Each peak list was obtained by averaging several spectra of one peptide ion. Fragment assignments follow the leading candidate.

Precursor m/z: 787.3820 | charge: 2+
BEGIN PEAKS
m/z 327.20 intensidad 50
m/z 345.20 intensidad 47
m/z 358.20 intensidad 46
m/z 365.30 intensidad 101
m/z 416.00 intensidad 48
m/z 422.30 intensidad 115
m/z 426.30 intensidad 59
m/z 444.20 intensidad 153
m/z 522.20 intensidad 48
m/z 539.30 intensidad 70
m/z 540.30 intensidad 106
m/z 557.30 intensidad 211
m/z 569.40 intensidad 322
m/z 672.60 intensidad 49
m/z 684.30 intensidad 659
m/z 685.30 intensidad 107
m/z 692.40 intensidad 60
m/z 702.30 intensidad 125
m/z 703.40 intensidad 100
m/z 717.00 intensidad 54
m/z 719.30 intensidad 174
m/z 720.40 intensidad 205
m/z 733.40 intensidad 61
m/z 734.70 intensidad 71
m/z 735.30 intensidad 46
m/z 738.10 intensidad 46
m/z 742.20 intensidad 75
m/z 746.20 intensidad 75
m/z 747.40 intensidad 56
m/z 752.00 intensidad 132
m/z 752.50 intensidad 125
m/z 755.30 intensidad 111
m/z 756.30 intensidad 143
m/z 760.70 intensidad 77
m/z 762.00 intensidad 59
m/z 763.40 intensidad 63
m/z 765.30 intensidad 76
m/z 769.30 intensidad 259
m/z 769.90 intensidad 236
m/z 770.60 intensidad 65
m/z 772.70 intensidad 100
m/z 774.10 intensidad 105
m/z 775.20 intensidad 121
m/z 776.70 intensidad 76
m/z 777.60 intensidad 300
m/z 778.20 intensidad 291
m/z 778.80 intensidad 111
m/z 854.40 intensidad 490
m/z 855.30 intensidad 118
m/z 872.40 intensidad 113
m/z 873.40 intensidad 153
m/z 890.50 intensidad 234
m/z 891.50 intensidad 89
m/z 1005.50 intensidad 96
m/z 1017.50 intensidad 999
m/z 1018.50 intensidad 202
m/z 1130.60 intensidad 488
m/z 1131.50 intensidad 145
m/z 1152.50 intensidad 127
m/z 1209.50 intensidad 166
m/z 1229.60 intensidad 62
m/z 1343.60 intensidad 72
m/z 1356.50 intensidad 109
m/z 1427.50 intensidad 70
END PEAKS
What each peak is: y3 +M(ox)AK (365.30), y4 +G (422.30), y5 +F (569.40), y6 +D (684.30), y8 +AV (854.40), y9 +Y (1017.50), y10 +I (1130.60), y11 +V (1229.60), y12 +N (1343.60), b3 +TEN (345.20), b4 +V (444.20), b5 +I (557.30), b6 +Y (720.40), b8 +AV (890.50), b9 +D (1005.50), b10 +F (1152.50), b11 +G (1209.50), b12 +M(ox) (1356.50), y7-H2O (765.30), b3-H2O (327.20), b4-H2O (426.30), b5-H2O (539.30), b5-NH3 (540.30), b6-H2O (702.30), b8-H2O (872.40), b8-NH3 (873.40), a6 (692.40), a7 (763.40), parent-H2O^2 (778.20), y6 13C (685.30), y8 13C (855.30), b8 13C (891.50), y9 13C (1018.50), y10 13C (1131.50)
What it could be:
1. TENVIYAVDFGM(ox)AK [secure]
Modified residues: oxidation on M12; Molecular formula: C70H108N16O23S; Theoretical neutral mass: 1572.7494 Da; Bonds covered: 10 of 13; Protein: Casein kinase I homolog 3 (cki3, O74135); Residues: 149-162; Taxon: Schizosaccharomyces pombe; Order taken from the database: T1-E2, A7-V8, A13-K14

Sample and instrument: Organism(s): Schizosaccharomyces pombe. Fragmentation technique: CID. Fragments were measured at unit resolution, so match them within 0.5 m/z.